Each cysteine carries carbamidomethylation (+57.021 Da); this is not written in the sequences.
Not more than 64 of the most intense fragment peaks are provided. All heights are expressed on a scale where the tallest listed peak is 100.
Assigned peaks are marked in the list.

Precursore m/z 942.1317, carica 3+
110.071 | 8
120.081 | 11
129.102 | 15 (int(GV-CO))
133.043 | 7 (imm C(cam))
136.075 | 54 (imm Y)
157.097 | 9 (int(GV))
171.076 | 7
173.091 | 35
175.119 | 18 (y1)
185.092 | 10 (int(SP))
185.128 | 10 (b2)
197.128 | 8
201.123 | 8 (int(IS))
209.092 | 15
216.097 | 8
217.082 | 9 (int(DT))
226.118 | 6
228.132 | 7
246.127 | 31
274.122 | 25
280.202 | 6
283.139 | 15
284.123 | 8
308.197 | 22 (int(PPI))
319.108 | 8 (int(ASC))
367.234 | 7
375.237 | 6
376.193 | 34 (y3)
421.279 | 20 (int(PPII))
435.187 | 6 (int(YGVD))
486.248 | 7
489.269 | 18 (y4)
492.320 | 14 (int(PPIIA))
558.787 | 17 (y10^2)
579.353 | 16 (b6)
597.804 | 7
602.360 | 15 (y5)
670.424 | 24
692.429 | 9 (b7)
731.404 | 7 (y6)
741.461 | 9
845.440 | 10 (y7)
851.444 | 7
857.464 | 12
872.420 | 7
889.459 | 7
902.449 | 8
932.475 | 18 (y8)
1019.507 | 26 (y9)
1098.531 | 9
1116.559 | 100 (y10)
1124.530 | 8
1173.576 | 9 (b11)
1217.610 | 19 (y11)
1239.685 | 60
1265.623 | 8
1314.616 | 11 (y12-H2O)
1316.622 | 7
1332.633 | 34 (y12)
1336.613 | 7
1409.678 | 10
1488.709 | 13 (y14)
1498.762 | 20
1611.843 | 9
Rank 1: IASPPIIASCYYGVDTPSSNELISNR
Estimated confidence: secure, 99%
Other candidates: nothing close
Monoisotopic mass: 2823.3749 Da | Precursor error: -0.6 ppm | Matched intensity: 57% | Backbone bonds with an ion: 16 of 25 | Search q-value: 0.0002 | Order not fixed by the main ion series: I1-A2, S3-I6, A8-Y11, G13-V14, S24-N25

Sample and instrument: Sample source (organism): Arabidopsis thaliana. The sample: genotype: PRR9:PRR9-GFP transgenic; material: seedlings; treatment: blue light 40 µmol m-2 s-1; time: 5 h blue light from ZT0 (ZT5); medium: MS medium with 3% sucrose; extract: GFP-Trap immunoprecipitation of PRR9-GFP, on-bead trypsin digest. Proteins were cut into peptides with trypsin. Data were collected with HCD fragmentation on Orbitrap Fusion Lumos.